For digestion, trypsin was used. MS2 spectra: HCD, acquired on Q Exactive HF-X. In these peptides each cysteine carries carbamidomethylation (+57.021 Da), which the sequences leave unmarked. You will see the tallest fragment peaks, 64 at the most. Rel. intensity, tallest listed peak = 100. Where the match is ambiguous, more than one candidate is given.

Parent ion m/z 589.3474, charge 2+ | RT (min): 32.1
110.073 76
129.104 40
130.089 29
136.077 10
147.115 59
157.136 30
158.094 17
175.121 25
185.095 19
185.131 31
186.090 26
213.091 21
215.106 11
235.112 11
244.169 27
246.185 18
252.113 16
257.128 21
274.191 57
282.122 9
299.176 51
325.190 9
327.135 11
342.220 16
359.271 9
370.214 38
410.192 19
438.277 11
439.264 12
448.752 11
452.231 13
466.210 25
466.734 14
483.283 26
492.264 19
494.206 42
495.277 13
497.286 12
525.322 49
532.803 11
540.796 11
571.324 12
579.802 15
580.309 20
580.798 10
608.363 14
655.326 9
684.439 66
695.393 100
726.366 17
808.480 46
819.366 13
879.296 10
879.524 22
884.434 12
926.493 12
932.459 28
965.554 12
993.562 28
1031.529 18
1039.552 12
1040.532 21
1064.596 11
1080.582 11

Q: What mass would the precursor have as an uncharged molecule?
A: That works out to 1176.680 Da: (m/z − 1.00728) × 2.

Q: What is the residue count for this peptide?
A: 11 amino acid residues.

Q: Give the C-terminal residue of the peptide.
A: The residue is lysine (K).

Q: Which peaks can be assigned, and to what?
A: 147.115 (y1), 244.169 (y2), 495.277 (y4), 608.363 (y5), 695.393 (y6), 808.480 (y7), 879.524 (y8), 993.562 (y9), 497.286 (y9²⁺), 1064.596 (y10), 532.803 (y10²⁺), 185.131 (b2), 299.176 (b3), 370.214 (b4), 129.104 (y1-H2O), 130.089 (y1-NH3), 157.136 (a2), 342.220 (a4), 257.128 (internal ANA), 452.231 (internal SINH), 110.073 (H immonium)

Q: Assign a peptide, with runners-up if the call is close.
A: IANAISINHPK
Assignment confidence: high, 99%
Runners-up: none found

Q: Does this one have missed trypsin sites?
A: None present.

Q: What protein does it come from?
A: Transcription termination factor Rho (rho, A0A2X0QN42, Brochothrix thermosphacta), residues 208 to 218.

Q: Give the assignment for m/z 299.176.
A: That peak, m/z 299.176, is b3: the first 3 residues (IAN), charge 1+.

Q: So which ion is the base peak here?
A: The peak at m/z 695.393 comes from y6, that is, the last 6 residues (SINHPK), charge 1+.